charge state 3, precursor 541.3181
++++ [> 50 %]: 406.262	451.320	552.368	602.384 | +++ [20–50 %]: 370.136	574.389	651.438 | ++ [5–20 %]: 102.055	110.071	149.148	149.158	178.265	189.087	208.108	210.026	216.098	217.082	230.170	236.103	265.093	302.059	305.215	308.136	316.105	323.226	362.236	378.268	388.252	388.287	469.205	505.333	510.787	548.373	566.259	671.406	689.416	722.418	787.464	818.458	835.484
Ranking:
#1 [TMTpro]-TPVSEH[Oxidation]VTK[TMTpro] (prob. 0.90)
Modifications: a TMTpro tag on the N-terminus, oxidation on H6 and a TMTpro tag on K9; Error: -0.5 ppm; Intensity explained: 78%; Cleavages seen: 7 of 8; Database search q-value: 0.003; From protein: Albumin (Alb, P07724); Location: 491-499; Organism: Mus musculus; Neutral mass: 1620.932 Da; Stretches of unproven order: P2-V3
Annotated peaks: 451.320 y(1)+, 552.368 y(2)+, 651.438 y(3)+, 510.787 y(6)++, 406.262 b(1)+, 602.384 b(3)+, 689.416 b(4)+, 818.458 b(5)+, 787.464 y(4)-NH3+, 671.406 b(4)-H2O+, 378.268 a(1)+, 574.389 a(3)+, 189.087 int SE-CO, 217.082 int SE, 370.136 int SEH[Oxidation], 469.205 int VSEH[Oxidation], 566.259 int PVSEH[Oxidation], 102.055 imm E, 110.071 imm H, 305.215 tag ion

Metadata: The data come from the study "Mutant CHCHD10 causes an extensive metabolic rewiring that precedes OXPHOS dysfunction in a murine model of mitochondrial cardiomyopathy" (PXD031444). The sample comes from Mus musculus. Sample details: material: heart. The peptides come from proteins digested with trypsin. Tandem mass spectra were obtained on Orbitrap Fusion Lumos by means of HCD fragmentation.